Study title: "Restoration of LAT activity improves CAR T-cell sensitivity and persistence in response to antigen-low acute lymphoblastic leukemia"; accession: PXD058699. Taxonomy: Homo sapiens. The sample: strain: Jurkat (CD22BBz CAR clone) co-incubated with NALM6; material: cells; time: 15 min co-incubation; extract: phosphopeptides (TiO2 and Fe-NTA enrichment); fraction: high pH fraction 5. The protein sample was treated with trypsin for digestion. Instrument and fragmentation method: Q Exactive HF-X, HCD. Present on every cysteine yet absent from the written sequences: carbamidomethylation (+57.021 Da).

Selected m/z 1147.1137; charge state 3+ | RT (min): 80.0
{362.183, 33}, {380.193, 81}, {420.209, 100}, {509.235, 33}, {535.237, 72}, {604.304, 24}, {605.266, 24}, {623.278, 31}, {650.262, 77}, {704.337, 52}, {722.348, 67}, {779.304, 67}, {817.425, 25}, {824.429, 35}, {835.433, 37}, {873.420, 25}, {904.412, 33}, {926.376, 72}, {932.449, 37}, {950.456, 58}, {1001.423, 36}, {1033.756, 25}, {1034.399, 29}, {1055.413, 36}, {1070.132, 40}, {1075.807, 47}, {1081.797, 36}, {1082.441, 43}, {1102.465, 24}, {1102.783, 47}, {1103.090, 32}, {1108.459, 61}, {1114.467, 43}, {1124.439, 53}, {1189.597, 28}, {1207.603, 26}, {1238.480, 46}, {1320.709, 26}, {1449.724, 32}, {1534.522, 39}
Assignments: 420.209 = y4; 535.237 = y5; 650.262 = y6; 779.304 = y7; 926.376 = y8; 1055.413 = y9; 380.193 = b3; 509.235 = b4; 623.278 = b5; 722.348 = b6; 835.433 = b7; 950.456 = b8; 1207.603 = b10; 604.304 = b10++; 1449.724 = b12; 904.412 = b15++; 1124.439 = y10-H3PO4; 1238.480 = y11-H3PO4; 1534.522 = y13-H3PO4; 362.183 = b3-H2O; 605.266 = b5-H2O; 704.337 = b6-H2O; 817.425 = b7-H2O; 932.449 = b8-H2O; 1189.597 = b10-H2O; 1114.467 = precursor-H3PO4+++
Leading candidate: ELHENVLDKELEENDS[+79.9663]ENS[+79.9663]EFEDDGSEK, very high
Matched intensity: 71% | Bonds covered: 15 of 27 | From protein: 17S U2 SnRNP complex component HTATSF1 (HTATSF1, O43719) | Location: 582-609 | Species: Homo sapiens | Residues the ladder does not order: E1-H3, K9-E10, L11-E12, E13-D15, S16-S19, G25-K28